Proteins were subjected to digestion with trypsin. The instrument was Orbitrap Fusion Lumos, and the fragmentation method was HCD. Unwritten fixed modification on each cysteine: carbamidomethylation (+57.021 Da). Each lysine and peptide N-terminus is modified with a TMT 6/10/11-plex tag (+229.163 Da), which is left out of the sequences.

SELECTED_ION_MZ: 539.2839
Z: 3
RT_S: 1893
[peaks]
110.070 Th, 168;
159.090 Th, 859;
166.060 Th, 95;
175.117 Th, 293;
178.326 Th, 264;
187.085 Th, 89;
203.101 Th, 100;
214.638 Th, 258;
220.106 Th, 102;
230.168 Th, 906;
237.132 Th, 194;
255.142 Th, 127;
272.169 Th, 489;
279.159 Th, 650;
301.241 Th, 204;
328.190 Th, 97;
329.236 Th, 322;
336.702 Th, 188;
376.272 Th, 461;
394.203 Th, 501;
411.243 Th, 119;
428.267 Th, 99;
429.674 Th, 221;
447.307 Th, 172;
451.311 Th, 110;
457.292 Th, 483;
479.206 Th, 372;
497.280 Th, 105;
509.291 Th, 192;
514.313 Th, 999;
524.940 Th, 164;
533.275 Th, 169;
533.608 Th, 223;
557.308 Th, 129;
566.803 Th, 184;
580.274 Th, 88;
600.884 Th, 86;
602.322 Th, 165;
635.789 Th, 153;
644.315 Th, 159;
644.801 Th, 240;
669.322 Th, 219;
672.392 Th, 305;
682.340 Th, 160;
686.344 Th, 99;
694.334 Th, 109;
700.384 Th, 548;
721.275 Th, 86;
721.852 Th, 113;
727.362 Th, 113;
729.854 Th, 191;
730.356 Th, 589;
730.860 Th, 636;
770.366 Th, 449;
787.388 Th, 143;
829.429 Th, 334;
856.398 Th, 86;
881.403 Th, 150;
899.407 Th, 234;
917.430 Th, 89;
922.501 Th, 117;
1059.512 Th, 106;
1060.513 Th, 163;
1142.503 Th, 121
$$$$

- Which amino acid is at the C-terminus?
  That is arginine (R).

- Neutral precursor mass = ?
  A neutral mass of 1614.830 Da follows from (m/z − 1.00728) × 3.

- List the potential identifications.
  VQGWETEERPR
Confidence: 99%
Runners-up: none found

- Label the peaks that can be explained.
  y1 at 175.12, y2 at 272.17, y3 at 428.27, y3^2 at 214.64, y4 at 557.31, y4^2 at 279.16, y5 at 686.34, y6^2 at 394.20, y9^2 at 580.27, b1 at 329.24, b2 at 457.29, b3 at 514.31, b4 at 700.38, b5 at 829.43, b7 at 1059.51, y2-NH3 at 255.14, y3-NH3 at 411.24, y5-NH3 at 669.32, y6-NH3 at 770.37, y7-NH3 at 899.41, y9-NH3 at 1142.50, y10-NH3^2 at 635.79, a1 at 301.24, a4 at 672.39, p-H2O^3 at 533.28, p-NH3^3 at 533.61, W immonium at 159.09, tag ion at 230.17

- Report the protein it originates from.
  Peroxiredoxin-4 (PRDX4, Q13162), residues 35 to 45.